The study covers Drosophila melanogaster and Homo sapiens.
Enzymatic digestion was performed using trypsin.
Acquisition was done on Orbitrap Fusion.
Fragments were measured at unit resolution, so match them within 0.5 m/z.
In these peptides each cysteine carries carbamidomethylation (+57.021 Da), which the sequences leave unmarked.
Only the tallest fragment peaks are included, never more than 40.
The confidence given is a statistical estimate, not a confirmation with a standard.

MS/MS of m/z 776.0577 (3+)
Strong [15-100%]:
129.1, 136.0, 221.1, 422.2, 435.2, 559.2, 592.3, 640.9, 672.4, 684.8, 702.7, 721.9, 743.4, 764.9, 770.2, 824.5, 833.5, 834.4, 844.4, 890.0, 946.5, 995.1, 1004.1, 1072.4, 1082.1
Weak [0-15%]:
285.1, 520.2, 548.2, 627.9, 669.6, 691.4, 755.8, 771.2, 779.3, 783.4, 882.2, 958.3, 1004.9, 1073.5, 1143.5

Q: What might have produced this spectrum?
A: YGVDLIHFTHANNTAIHSSTK (99%)

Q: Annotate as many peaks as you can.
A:
129.1 y1-H2O
136.0 imm(Y)
221.1 b2
422.2 y4
435.2 b4
520.2 a5
548.2 b5
559.2 y5
592.3 b10++
627.9 b11++
640.9 y12++
672.4 y6
684.8 b12++
691.4 y13++
702.7 y19+++
743.4 y7
764.9 y14++
770.2 prec-H2O+++
783.4 b14-H2O++
824.5 y15-H2O++
833.5 y15++
844.4 y8
890.0 y16++
946.5 y17++
958.3 y9
995.1 y18-H2O++
1004.1 y18++
1072.4 y10
1073.5 y10 iso1
1082.1 y20++
1143.5 y11

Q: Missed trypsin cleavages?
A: No missed cleavages.

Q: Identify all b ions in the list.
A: b2, b4, b5, b10, b11 and b12.

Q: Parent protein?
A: WD repeat-containing protein 82 (Wdr82, Q9VLN1, Drosophila melanogaster), residues 66 to 86.

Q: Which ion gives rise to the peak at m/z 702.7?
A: Assignment for m/z 702.7: y19+++, i.e. the last 19 residues (VDLIHFTHANNTAIHSSTK), charge 3+.